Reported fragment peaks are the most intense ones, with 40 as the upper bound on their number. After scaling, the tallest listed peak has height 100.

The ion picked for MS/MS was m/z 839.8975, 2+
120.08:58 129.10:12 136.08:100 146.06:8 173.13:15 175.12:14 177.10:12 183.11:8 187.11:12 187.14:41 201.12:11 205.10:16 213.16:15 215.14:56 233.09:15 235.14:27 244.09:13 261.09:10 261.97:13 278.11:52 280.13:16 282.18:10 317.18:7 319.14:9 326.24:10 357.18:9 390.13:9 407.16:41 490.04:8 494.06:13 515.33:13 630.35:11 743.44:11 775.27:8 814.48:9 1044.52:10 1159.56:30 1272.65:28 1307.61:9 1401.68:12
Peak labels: 175.12 is y1 +R; 515.33 is y4 +NLL; 630.35 is y5 +D; 743.44 is y6 +L; 814.48 is y7 +A; 1044.52 is y9 +DD; 1159.56 is y10 +D; 1272.65 is y11 +L; 1401.68 is y12 +E; 278.11 is b2 +YN; 407.16 is b3 +E; 261.09 is b2-NH3; 390.13 is b3-NH3; 244.09 is int NE; 357.18 is int NEL; 136.08 is Y immonium
Proposed peptide: YNELDDDALDNLLR 0.99
Formula: C71H111N19O28 | Calculated mass: 1677.7846 Da | Intensity explained: 47% | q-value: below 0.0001 | Protein match: Methyltransferase domain-containing protein (TRIADDRAFT_56139, B3RXA4) | Precursor neutral mass: 1677.780 Da | Order taken from the database: Y1-N2, N11-L13

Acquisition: Biological source: Trichoplax sp. H2. Sample conditions: material: whole animals. Protease for the digest: trypsin. Tandem mass spectra were obtained on Q Exactive by means of HCD fragmentation.